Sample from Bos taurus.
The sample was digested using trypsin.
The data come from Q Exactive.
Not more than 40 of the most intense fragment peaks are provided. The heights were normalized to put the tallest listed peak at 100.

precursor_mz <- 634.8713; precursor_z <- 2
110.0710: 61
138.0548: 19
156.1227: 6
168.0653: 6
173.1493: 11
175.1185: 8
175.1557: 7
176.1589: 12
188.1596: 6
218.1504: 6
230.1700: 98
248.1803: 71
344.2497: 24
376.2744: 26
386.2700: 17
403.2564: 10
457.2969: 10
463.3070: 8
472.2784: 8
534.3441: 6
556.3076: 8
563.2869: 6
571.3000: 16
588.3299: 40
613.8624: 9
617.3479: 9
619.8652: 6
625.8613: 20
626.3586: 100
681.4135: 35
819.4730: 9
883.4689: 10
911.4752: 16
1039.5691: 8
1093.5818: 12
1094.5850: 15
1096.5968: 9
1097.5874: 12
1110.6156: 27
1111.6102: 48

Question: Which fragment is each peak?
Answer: [(376.2744, "y(1) +K[TMT6plex]"), (463.3070, "y(2) +S"), (534.3441, "y(3) +A"), (681.4135, "y(4) +F"), (883.4689, "y(6) +SD"), (386.2700, "b(1) +[TMT6plex]-R"), (588.3299, "b(3) +SD"), (571.3000, "b(3)-NH3"), (625.8613, "precursor-H2O++"), (626.3586, "precursor-NH3++"), (230.1700, "whole tag")]

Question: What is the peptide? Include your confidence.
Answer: [TMT6plex]-RSDFASK[TMT6plex]
Certainty: confident
Alternatives: -